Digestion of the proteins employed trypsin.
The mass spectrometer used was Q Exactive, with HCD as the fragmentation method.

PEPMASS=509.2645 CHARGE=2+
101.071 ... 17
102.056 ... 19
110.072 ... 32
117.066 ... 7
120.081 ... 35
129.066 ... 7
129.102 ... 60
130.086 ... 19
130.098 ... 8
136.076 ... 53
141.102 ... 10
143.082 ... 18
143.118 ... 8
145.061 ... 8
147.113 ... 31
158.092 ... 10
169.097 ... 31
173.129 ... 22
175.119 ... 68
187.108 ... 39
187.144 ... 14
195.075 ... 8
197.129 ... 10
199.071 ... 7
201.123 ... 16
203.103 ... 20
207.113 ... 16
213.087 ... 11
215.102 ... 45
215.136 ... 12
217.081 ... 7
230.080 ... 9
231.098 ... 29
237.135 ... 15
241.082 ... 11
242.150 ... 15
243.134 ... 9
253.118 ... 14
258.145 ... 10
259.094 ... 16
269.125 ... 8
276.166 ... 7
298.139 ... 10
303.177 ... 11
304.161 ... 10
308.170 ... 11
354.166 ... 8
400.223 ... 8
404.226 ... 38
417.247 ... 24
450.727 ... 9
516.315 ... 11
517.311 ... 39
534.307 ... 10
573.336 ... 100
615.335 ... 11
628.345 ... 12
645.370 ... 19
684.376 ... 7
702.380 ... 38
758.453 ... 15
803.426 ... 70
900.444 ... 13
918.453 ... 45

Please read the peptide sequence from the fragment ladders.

The uncharged mass of the precursor at m/z 509.2645 (2+) is 1016.514 Da.

Start at 19.018 (water plus a proton) and follow the y series from the C-terminus:
y1 175.119: +156.101 = R
y2 304.161: +129.042 = E
y3 417.247: +113.086 = L/I
y4 516.315: +99.068 = V
y5 573.336: +57.021 = G
y6 702.380: +129.044 = E
y7 803.426: +101.046 = T
y8 918.453: +115.027 = D
Subtracting the last y ion from MH+: 99.07 = V

VDTEGVLER, calculated mass 1016.514 Da, is the peptide that was matched. The steps do not tell L from I, so the letters chosen there are not shown by the ladders.

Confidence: high
Interpreted peaks:
immonium E: 102.056
y1-17: 158.092
y1: 175.119
a2: 187.108
b2: 215.102
b3-18: 298.139
y2: 304.161
y3-17: 400.223
y3: 417.247
y8-18(2+): 450.727
y4: 516.315
y5: 573.336
y6-18: 684.376
y6: 702.380
y7: 803.426
y8-18: 900.444
y8: 918.453